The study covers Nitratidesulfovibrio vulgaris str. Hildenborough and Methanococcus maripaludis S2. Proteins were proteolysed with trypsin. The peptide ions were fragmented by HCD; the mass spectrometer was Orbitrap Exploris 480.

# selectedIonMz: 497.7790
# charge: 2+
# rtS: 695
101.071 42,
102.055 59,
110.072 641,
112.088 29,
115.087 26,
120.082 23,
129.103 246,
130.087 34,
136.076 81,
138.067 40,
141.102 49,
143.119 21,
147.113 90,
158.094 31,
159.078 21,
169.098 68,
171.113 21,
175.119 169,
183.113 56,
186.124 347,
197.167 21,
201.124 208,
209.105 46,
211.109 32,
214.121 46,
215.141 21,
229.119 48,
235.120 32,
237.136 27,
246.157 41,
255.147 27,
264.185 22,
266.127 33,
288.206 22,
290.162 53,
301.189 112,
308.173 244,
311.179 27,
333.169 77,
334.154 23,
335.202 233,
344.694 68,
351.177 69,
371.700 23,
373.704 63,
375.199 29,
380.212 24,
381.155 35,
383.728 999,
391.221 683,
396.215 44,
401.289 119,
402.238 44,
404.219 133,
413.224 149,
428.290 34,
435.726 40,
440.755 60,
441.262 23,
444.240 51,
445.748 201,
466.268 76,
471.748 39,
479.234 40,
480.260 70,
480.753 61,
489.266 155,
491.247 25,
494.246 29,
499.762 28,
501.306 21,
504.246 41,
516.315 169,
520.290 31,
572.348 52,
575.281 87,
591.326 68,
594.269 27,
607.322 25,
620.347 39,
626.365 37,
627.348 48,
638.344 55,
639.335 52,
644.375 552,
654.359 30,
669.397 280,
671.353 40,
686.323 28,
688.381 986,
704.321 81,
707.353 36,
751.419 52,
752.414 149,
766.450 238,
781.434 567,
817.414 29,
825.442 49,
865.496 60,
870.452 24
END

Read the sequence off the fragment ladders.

The precursor, m/z 497.7790 with charge state 2+, has neutral mass 993.543 Da.

y ions read from the C-terminal end; the starting point is water plus a proton (19.018):
y1 175.119: +156.101 = R
y2 288.206: +113.087 = L/I
y3 401.289: +113.083 = L/I
y4 516.315: +115.026 = D
y5 644.375: +128.060 = Q
y6 781.434: +137.059 = H
Delta mass, final y ion to intact peptide (MH+): 213.12 = a gap that may be G + R, or N + V (this step gives no order)

The b series is read from the N-terminus and starts from a proton (1.007):
b2 214.121: +213.114 = a gap that may be G + R, or N + V (this step gives no order)
b3 351.177: +137.056 = H
b4 479.234: +128.057 = Q
b5 594.269: +115.035 = D
b6 707.353: +113.084 = L/I
From the last b ion up to MH+ less water: 269.19 = a gap that may be L/I + R (this step gives no order)

These singly charged ions give only part of the sequence: [213.114 Da]HQDLLR. Leu and Ile weigh the same, so both are written L.

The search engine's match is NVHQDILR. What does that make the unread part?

Gap 213.114 -> NV (213.111)
Total: 993.536 Da calculated, 993.543 Da from the precursor.

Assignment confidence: 0.99
Annotation:
175.119: y(1)
288.206: y(2)
401.289: y(3)
516.315: y(4)
644.375: y(5)
781.434: y(6)
391.221: y(6)++
440.755: y(7)++
214.121: b(2)
351.177: b(3)
479.234: b(4)
594.269: b(5)
707.353: b(6)
158.094: y(1)-NH3
626.365: y(5)-H2O
627.348: y(5)-NH3
333.169: b(3)-H2O
334.154: b(3)-NH3
186.124: a(2)
489.266: prec-NH3++
381.155: internal-HQD
101.071: immonium Q
110.072: immonium H
112.088: immonium R-NH3
Probably mixed in: EVPPAVTPGK, charge 2, m/z 497.78; its peaks: y(1) 147.113, b(2) 229.119, y(3) 301.189, y(4) 402.238, y(5) 501.306, y(7) 669.397, y(8) 766.450